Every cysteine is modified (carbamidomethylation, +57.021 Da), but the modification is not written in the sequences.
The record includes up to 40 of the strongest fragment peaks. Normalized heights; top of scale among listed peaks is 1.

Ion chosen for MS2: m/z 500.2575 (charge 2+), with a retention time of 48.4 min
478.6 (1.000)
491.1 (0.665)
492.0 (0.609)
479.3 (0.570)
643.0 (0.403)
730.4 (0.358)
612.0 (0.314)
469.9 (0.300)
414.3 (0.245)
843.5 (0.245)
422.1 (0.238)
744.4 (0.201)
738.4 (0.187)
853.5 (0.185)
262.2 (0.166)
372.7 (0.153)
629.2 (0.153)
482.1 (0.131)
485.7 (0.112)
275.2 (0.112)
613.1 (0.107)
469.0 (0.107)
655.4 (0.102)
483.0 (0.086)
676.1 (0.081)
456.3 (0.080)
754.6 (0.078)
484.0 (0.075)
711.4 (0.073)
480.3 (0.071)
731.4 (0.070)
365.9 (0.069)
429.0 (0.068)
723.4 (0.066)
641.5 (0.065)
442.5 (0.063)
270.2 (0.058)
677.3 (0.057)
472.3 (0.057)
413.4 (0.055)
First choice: [Carbamyl]-ILTHTEDK
P(correct): 80%
Competing matches: another sequence or form (prob. 20%)
Fragment ions:
478.6 (1.000) "unknown"
491.1 (0.665) "p-H2O++"
492.0 (0.609) "unknown"
479.3 (0.570) "unknown"
643.0 (0.403) "unknown"
730.4 (0.358) "y6"
612.0 (0.314) "unknown"
469.9 (0.300) "unknown"
414.3 (0.245) "unknown"
843.5 (0.245) "y7"
422.1 (0.238) "unknown"
744.4 (0.201) "unknown"
738.4 (0.187) "b6"
853.5 (0.185) "b7"
262.2 (0.166) "y2"
372.7 (0.153) "unknown"
629.2 (0.153) "unknown"
482.1 (0.131) "unknown"
485.7 (0.112) "unknown"
275.2 (0.112) "unknown"
613.1 (0.107) "unknown"
469.0 (0.107) "unknown"
655.4 (0.102) "unknown"
483.0 (0.086) "unknown"
676.1 (0.081) "unknown"
456.3 (0.080) "unknown"
754.6 (0.078) "unknown"
484.0 (0.075) "unknown"
711.4 (0.073) "unknown"
480.3 (0.071) "unknown"
731.4 (0.070) "y6 isotope"
365.9 (0.069) "y6++"
429.0 (0.068) "unknown"
723.4 (0.066) "unknown"
641.5 (0.065) "unknown"
442.5 (0.063) "unknown"
270.2 (0.058) "b2"
677.3 (0.057) "unknown"
472.3 (0.057) "unknown"
413.4 (0.055) "unknown"

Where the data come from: This sample is of Bacillus subtilis subsp. subtilis str. 168 origin. Sample conditions: strain: 168 trp+; material: cells; extract: Lys-C digest; method: LTQ Orbitrap Elite, CID. The fragments were produced by CID. MS2 resolution: low (0.5 m/z tolerance).